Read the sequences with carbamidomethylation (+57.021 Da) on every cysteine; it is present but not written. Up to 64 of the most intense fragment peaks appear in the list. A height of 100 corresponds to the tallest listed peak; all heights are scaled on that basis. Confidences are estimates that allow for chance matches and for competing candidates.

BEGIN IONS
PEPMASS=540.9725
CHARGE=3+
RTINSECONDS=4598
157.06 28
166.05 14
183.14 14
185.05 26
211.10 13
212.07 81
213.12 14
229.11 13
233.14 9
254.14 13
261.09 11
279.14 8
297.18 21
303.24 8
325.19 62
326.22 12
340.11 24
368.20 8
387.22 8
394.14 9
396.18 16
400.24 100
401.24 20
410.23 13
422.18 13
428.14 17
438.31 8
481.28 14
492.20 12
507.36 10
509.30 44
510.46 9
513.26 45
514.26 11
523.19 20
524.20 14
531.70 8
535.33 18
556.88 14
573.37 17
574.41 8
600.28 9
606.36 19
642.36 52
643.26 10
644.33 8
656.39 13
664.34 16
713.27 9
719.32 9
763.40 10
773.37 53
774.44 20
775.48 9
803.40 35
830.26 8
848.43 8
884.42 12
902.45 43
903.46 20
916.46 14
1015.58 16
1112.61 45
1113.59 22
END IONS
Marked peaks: 157.06 a2, 185.05 b2, 229.11 y2-NH3, 254.14 a3, 303.24 y3, 368.20 a4, 387.22 y7 2+, 396.18 b4, 400.24 y4, 401.24 y4 13C, 481.28 a5 or b9-H2O 2+, 509.30 b5, 510.46 b5 13C, 513.26 y5, 514.26 y5 13C, 556.88 y10 2+, 606.36 b6, 642.36 y6, 643.26 y6 13C, 719.32 b7 or y13 2+, 773.37 y7, 774.44 y7 13C, 848.43 b8, 902.45 y8, 903.46 y8 13C, 1015.58 y9, 1112.61 y10, 1113.59 y10 13C
Suggested sequence: LAPNIPLEMELPGVK
Probability correct: 99%
Other possibilities: nothing close
Modifications: none
Monoisotopic mass: 1619.8957 Da
Bonds covered: 10 of 14
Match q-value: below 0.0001
Observed mass: 1619.896 Da
Order not shown by the fragments: L1-A2, P3-N4, G13-K15

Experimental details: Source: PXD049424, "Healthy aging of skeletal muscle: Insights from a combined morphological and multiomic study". Sample origin: Homo sapiens. Recorded for this sample: material: skeletal muscle biopsy; clinical group: healthy (no neuromuscular disorder); extract: whole tissue protein lysate, tryptic digest. The proteins had been digested by trypsin. Instrument: Orbitrap Fusion Lumos, HCD. Fragments were measured at unit resolution, so match them within 0.5 m/z.